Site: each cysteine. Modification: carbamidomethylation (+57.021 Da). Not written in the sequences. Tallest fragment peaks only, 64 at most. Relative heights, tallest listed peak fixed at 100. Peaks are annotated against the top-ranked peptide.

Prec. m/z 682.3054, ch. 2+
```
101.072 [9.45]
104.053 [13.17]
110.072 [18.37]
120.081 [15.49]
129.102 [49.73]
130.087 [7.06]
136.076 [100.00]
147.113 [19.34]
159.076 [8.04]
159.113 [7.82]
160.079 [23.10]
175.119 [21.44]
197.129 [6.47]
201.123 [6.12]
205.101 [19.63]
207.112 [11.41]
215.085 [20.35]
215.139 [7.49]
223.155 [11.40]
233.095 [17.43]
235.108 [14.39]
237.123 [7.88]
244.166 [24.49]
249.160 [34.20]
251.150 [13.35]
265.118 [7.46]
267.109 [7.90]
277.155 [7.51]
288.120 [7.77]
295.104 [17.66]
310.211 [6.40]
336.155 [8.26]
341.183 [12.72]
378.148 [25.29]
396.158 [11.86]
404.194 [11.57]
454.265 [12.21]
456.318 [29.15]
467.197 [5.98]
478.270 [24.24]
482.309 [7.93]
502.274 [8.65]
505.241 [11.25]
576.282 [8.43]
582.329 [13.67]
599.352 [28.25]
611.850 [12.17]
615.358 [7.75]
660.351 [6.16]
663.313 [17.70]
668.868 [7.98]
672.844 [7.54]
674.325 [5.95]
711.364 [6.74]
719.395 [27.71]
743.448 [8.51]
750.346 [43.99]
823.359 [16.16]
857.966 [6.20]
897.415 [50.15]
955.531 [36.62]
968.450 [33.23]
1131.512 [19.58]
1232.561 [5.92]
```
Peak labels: 147.113 (y1) | 244.166 (y2) | 404.194 (y3) | 505.241 (y4) | 576.282 (y5) | 663.313 (y6) | 750.346 (y7) | 897.415 (y8) | 968.450 (y9) | 1131.512 (y10) | 1232.561 (y11) | 233.095 (b2) | 396.158 (b3) | 467.197 (b4) | 129.102 (y1-H2O) | 130.087 (y1-NH3) | 215.085 (b2-H2O) | 378.148 (b3-H2O) | 205.101 (a2) | 159.076 (int SA) | 207.112 (int YA-CO) | 235.108 (int YA) | 237.123 (int TY-CO) | 265.118 (int TY) | 336.155 (int TYA) | 104.053 (immonium M) | 120.081 (immonium F) | 136.076 (immonium Y)
Ranked matches:
1. MTYAFSSATCPK (99%)
Mods: only the fixed ones | Calculated mass: 1362.5948 Da | Precursor mass error: +1.1 ppm | Matched intensity: 54% | Bonds covered: 11 of 11 | Observed mass: 1362.596 Da | Order taken from the database: none

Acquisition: Digestion protease: trypsin.